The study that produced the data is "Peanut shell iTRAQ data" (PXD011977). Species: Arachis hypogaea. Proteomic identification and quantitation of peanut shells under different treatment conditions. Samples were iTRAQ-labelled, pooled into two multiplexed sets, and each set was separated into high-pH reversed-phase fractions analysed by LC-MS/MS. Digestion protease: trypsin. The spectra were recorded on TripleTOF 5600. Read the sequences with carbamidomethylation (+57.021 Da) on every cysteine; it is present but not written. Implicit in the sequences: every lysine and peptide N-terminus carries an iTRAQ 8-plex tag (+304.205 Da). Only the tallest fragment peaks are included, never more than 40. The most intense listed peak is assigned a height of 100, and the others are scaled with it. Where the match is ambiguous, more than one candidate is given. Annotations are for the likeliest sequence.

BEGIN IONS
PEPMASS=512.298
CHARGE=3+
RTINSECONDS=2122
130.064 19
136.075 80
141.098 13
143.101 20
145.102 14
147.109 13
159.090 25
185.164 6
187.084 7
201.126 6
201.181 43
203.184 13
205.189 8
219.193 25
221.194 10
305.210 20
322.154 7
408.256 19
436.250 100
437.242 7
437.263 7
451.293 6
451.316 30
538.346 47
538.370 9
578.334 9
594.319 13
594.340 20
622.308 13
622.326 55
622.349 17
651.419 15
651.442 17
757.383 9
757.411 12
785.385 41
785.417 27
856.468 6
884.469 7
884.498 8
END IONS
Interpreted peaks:
mz,ion
451.316,y1 +K
538.346,y2 +S
651.442,y3 +L
436.250,b1 +M
622.326,b2 +W
785.385,b3 +Y
884.469,b4 +V
408.256,a1
594.340,a2
757.411,a3
856.468,a4
136.075,immonium Y
159.090,immonium W
305.210,tag ion
ID: MWYVLSK
Probability correct: 0.99
Also possible: nothing close
Calculated monoisotopic mass: 1533.8839 Da
Intensity explained: 58%
Bond coverage: 6 of 6
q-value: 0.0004
Neutral mass: 1533.872 Da
Order not shown by the fragments: none